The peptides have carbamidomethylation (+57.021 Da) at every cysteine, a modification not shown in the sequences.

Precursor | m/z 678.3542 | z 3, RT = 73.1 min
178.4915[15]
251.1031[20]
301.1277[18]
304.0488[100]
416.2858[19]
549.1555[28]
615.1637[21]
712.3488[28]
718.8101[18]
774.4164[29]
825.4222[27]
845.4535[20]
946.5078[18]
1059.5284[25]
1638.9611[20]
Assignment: YHVPTNLVYTAGWDGIVK
Confidence in the match: probable
Calculated monoisotopic mass: 2032.0418 Da | Mass error: -0.5 ppm | Intensity explained: 39% | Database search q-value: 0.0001 | Order not shown by the fragments: Y1-H2, V3-N6, V8-Y9, G12-D14, G15-K18
Matched peaks: 301.1277 b2; 416.2858 y4; 712.3488 b6; 774.4164 y7; 825.4222 b7; 845.4535 y8; 946.5078 y9

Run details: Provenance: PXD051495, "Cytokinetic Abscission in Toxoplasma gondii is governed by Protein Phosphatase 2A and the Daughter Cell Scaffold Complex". Sample organism: Toxoplasma gondii. Parasite lysates immunoprecipitated with anti-Ty or anti-myc on protein A beads; iST kit (IP) or urea/trypsin in-solution digestion (input); nanoLC C18 90 min gradient, Q Exactive HF, data-dependent HCD. The protease here was trypsin. Instrument: Q Exactive HF.